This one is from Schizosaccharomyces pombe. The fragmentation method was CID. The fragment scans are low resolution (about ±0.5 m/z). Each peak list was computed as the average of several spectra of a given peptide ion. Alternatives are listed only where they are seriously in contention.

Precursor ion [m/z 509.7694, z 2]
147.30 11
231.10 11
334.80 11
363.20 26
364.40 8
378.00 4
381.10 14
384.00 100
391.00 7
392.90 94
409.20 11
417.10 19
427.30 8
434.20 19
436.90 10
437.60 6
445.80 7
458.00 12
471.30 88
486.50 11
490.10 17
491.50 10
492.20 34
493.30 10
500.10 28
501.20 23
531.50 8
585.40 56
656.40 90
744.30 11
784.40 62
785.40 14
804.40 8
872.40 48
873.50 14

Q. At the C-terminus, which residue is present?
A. Lysine, written K.

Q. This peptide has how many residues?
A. Its length is 9 residues.

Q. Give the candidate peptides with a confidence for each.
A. AYQANPVQK
Assignment confidence: confident
Alternative assignments: n/a

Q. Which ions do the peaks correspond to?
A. 392.90 y7(2+), 656.40 y6, 471.30 y4, 784.40 y7, 585.40 y5, 872.40 b8, 363.20 b3, 434.20 b4, 417.10 b4-NH3, 785.40 y7 iso1, 873.50 b8 iso1, 147.30 y1, 744.30 b7, 364.40 b3 iso1

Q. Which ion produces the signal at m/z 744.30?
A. For m/z 744.30, the assignment is b7: the first 7 residues (AYQANPV), charge 1+.

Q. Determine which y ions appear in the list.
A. y1, y4, y5, y6 and y7.